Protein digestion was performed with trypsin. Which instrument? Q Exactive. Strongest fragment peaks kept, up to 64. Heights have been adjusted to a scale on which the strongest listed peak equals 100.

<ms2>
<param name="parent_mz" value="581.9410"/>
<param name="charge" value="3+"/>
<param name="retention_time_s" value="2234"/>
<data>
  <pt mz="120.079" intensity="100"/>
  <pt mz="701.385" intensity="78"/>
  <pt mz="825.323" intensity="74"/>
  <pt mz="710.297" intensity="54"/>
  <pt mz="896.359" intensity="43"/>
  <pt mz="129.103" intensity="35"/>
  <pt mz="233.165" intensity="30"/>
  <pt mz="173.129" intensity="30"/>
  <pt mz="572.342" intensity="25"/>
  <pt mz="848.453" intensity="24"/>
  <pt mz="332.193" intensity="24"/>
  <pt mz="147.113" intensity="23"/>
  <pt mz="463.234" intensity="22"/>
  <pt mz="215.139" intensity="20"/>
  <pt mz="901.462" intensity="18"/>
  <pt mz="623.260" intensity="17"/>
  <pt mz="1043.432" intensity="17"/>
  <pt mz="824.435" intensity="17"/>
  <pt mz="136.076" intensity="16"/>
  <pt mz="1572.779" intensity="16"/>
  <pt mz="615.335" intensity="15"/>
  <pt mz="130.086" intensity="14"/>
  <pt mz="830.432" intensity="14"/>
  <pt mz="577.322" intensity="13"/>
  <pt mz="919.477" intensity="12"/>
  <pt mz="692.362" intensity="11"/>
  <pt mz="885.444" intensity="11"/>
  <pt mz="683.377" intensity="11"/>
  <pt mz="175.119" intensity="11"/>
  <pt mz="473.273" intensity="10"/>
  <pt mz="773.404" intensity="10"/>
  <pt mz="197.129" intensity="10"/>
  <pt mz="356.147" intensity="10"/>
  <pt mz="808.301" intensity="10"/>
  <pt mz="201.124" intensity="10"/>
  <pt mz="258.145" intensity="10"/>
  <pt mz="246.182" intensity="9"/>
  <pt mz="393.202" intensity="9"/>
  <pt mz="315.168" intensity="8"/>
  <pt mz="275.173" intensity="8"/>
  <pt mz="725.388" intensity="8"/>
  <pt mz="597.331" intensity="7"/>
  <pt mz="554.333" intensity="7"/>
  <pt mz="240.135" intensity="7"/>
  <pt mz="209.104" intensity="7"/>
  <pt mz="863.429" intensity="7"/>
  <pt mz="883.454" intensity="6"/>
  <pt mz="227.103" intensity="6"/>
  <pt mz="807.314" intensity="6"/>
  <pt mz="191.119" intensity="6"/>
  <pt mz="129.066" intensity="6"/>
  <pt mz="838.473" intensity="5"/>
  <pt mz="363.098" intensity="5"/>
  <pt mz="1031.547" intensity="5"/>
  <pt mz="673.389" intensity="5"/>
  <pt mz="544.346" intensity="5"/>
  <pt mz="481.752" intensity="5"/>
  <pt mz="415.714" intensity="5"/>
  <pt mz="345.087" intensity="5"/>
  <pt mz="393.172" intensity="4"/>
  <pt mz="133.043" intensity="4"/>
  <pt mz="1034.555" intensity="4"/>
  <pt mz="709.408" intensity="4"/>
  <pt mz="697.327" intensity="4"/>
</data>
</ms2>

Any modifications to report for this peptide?
Yes, list carbamidomethylation on C12.

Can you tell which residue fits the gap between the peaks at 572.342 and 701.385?
The two peaks differ by 129.043; this matches glutamate (E), residue mass 129.043.

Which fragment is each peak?
147.113 y1 +K
275.173 y2 +Q
332.193 y3 +G
463.234 y4 +M
623.260 y5 +C(cam)
710.297 y6 +S
825.323 y7 +D
896.359 y8 +A
1043.432 y9 +F
473.273 b5
572.342 b6 +V
701.385 b7 +E
848.453 b8 +F
129.103 y1-H2O
130.086 y1-NH3
258.145 y2-NH3
315.168 y3-NH3
807.314 y7-H2O
808.301 y7-NH3
554.333 b6-H2O
683.377 b7-H2O
544.346 a6
673.389 a7
345.087 int. DSC(cam)-H2O
363.098 int. DSC(cam)
120.079 immonium F
133.043 immonium C(cam)

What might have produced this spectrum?
KLGSSVEFADSC(cam)MGQK (confidence 99%)

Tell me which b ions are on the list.
b5, b6, b7 and b8.

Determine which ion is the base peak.
Assignment for m/z 120.079: immonium F, i.e. the immonium ion of phenylalanine.

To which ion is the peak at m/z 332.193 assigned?
Peak at m/z 332.193, assigned y3: the last 3 residues (GQK), charge 1+.

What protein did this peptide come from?
Phosphoglycerate kinase (pgk, A0A0B7GTT2, Treponema phagedenis), residues 103 to 118.